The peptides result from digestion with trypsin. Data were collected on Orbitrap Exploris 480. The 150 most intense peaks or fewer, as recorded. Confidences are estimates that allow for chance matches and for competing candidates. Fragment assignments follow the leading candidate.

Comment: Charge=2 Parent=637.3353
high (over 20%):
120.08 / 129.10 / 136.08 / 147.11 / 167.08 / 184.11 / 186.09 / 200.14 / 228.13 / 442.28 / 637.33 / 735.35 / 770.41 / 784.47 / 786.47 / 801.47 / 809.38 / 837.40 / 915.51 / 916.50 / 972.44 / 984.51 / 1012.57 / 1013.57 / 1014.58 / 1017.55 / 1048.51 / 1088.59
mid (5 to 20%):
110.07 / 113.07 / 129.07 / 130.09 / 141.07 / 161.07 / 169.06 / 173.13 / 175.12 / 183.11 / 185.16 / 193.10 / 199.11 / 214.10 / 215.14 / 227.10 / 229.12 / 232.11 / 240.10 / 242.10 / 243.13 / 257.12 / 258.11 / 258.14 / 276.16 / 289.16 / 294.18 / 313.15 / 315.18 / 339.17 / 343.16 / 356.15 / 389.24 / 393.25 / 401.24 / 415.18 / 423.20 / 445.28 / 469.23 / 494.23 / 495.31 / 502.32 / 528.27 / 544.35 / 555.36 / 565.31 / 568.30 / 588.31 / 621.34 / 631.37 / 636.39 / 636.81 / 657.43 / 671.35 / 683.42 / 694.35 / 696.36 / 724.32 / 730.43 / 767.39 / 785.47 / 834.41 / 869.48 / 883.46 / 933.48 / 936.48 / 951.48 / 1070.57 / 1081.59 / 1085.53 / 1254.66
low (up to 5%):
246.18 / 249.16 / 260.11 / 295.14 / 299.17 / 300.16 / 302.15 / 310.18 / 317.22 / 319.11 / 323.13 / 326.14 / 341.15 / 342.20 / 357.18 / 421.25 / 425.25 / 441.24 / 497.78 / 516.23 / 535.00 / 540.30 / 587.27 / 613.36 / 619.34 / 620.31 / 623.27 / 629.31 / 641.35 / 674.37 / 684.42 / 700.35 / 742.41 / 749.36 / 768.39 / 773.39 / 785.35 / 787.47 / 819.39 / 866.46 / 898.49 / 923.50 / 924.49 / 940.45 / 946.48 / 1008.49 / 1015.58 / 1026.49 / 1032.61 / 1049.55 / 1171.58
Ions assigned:
y1-H2O	129.10
y1-NH3	130.09
y1	147.11
b2-NH3	169.06
b2	186.09
b3-NH3	240.10
b3	257.12
y2-H2O	258.14
y2	276.16
int AVE	300.16
b4-NH3	341.15
int VEI	342.20
y3	389.24
y7++	401.24
int DAVE	415.18
y4	502.32
y5-H2O	613.36
y5	631.37
precursor++	637.33
y6	730.43
y7	801.47
y8-H2O	898.49
y8	916.50
y9	1017.55
y10-H2O	1070.57
y10	1088.59
Candidate: ANATDAVEILEK [high, 99%]
PTMs: none
Mass error: -0.1 ppm
Share of listed intensity explained: 26%
Bonds covered: 10 of 11
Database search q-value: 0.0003
Residues the ladder does not order: A1-N2
Likely co-fragmented peptide: GMIYDEYINR, 2+, precursor 637.30. Ions: y1 175.12, y2 289.16, b3 302.15, y4 565.31, y5 694.35, y6 809.38, y7 972.44, y8 1085.53